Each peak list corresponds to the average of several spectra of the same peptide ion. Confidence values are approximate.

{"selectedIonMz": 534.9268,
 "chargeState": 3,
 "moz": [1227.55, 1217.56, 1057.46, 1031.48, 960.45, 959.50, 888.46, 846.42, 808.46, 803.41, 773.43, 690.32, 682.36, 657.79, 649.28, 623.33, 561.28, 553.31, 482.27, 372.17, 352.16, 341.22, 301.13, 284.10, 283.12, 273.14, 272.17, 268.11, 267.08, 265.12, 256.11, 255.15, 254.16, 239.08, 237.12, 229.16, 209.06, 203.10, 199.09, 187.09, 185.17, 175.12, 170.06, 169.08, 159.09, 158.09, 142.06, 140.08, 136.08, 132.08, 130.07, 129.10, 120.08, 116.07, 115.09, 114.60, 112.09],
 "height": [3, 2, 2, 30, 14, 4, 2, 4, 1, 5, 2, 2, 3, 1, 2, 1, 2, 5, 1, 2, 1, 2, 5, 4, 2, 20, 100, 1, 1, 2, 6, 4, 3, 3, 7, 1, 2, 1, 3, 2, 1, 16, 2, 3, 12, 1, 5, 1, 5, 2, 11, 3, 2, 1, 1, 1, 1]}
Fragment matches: [(272.17, "y2+"), (273.14, "a2+"), (175.12, "y1+"), (159.09, "imm. W"), (301.13, "b2+"), (136.08, "imm. Y"), (284.10, "b2-NH3+"), (255.15, "y2-NH3+"), (254.16, "y2-H2O+"), (372.17, "b3+"), (283.12, "b2-H2O+"), (657.79, "b11-NH3++"), (158.09, "y1-NH3+"), (112.09, "imm. R-NH3"), (482.27, "internal LPRD"), (623.33, "y5-NH3+")]
Top candidate: NWADYEALPRDPR
Assignment confidence: very likely
Runners-up: none
PTMs: none; Protein's organism: Escherichia coli; Residues whose order the peaks leave open: N1-W2, D4-D11

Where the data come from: Species sampled: Escherichia coli. Frag. method: HCD.